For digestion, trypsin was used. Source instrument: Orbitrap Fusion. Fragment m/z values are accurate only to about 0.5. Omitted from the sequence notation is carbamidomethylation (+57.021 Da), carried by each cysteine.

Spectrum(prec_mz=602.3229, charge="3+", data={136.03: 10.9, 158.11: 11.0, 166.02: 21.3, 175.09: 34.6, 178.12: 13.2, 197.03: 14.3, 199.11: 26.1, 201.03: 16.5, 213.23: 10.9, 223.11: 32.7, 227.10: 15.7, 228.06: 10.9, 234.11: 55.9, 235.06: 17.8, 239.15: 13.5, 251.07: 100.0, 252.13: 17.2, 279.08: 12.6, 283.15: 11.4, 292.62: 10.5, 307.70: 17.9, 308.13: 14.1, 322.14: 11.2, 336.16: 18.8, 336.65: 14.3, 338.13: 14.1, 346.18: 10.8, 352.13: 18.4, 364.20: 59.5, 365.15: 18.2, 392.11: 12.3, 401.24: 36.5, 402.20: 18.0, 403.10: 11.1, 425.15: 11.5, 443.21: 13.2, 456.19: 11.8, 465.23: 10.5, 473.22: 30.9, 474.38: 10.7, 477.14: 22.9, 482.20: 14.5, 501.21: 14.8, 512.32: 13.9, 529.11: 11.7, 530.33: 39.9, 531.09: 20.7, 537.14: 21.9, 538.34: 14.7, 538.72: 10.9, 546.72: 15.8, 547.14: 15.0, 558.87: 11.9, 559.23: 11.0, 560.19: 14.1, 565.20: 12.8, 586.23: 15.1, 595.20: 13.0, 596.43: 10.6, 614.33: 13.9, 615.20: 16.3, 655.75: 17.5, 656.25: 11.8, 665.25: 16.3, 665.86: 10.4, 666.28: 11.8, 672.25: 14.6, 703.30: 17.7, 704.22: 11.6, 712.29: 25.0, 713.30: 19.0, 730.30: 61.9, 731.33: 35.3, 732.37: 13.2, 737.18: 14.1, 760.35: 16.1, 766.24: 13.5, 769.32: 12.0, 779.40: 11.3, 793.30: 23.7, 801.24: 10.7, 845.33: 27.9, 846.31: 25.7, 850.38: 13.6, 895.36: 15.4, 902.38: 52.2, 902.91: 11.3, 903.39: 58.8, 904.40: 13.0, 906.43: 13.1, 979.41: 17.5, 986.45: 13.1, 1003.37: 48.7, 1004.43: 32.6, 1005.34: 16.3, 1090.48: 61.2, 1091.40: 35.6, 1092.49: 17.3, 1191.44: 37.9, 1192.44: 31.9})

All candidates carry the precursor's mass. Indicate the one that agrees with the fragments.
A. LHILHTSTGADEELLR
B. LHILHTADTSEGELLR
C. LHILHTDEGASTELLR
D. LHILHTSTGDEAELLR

D
Matches among the b and y ions: 21 for A, 18 for B, 16 for C and 23 for D.

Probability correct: 0.99
Identified fragments:
mz,ion
175.09,y_1+
223.11,a_2+
239.15,b_4++
251.07,b_2+
307.70,b_5++
336.16,a_3+
346.18,b_3-H2O+
364.20,b_3+
365.15,b_3+ iso1
401.24,y_3+
530.33,y_4+
614.33,b_5+
665.25,y_12++
712.29,y_6-H2O+ or y_13-H2O++
730.30,y_6+
731.33,y_6+ iso1
845.33,y_7+
902.38,y_8+
903.39,b_8+
904.40,b_8+ iso1
1003.37,y_9+
1004.43,y_9+ iso1
1090.48,y_10+
1091.40,y_10+ iso1
1191.44,y_11+
1192.44,y_11+ iso1